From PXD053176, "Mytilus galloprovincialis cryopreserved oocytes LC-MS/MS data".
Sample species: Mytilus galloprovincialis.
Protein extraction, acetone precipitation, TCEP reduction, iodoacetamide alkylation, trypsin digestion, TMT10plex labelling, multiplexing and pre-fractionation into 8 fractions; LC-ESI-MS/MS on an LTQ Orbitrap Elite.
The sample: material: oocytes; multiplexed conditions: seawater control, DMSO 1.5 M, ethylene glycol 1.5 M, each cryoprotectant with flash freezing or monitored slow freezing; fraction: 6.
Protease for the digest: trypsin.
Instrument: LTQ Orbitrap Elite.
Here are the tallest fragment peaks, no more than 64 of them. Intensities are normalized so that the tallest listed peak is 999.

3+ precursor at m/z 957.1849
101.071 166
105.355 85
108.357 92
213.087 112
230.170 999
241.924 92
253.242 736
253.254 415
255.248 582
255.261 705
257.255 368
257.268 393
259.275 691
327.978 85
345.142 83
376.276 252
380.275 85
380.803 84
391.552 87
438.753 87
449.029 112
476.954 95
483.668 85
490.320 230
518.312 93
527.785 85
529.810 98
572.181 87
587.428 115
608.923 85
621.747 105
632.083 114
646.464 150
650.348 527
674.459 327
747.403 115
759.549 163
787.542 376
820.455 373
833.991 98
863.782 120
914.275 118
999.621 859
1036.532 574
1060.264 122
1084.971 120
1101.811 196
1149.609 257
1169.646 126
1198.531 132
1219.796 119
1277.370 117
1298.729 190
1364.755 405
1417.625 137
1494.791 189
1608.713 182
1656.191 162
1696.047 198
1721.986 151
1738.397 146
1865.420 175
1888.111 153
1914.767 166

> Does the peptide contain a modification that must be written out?
Yes; a TMT 6/10/11-plex tag on the N-terminus, a TMT 6/10/11-plex tag on K1, carbamidomethylation on C17 and a TMT 6/10/11-plex tag on K19.

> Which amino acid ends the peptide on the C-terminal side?
Lysine [K].

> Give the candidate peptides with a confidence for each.
(tmt)-K(tmt)SIPDMFSEQVITDGIC(cam)NK(tmt), 0.99

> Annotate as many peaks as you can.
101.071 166 imm. Q
105.355 85 unassigned
108.357 92 unassigned
213.087 112 unassigned
230.170 999 tag ion
241.924 92 unassigned
253.242 736 unassigned
253.254 415 unassigned
255.248 582 unassigned
255.261 705 unassigned
257.255 368 unassigned
257.268 393 unassigned
259.275 691 unassigned
327.978 85 unassigned
345.142 83 internal SEQ
376.276 252 y1
380.275 85 unassigned
380.803 84 unassigned
391.552 87 unassigned
438.753 87 unassigned
449.029 112 unassigned
476.954 95 unassigned
483.668 85 unassigned
490.320 230 y2
518.312 93 unassigned
527.785 85 unassigned
529.810 98 unassigned
572.181 87 unassigned
587.428 115 b1
608.923 85 unassigned
621.747 105 unassigned
632.083 114 unassigned
646.464 150 a2
650.348 527 y3
674.459 327 b2
747.403 115 b9^2
759.549 163 a3
787.542 376 b3
820.455 373 y5
833.991 98 unassigned
863.782 120 unassigned
914.275 118 unassigned
999.621 859 b5
1036.532 574 y7
1060.264 122 unassigned
1084.971 120 unassigned
1101.811 196 unassigned
1149.609 257 y8
1169.646 126 unassigned
1198.531 132 unassigned
1219.796 119 unassigned
1277.370 117 unassigned
1298.729 190 unassigned
1364.755 405 b8
1417.625 137 unassigned
1494.791 189 unassigned
1608.713 182 unassigned
1656.191 162 unassigned
1696.047 198 unassigned
1721.986 151 unassigned
1738.397 146 unassigned
1865.420 175 unassigned
1888.111 153 unassigned
1914.767 166 unassigned

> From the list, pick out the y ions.
y1, y2, y3, y5, y7 and y8.

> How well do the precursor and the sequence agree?
We calculate m/z 957.1851, so the error is -0.2 ppm.

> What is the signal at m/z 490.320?
m/z 490.320 = y2; the last 2 residues (NK), charge 1+.

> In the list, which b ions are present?
b1, b2, b3, b5, b8 and b9.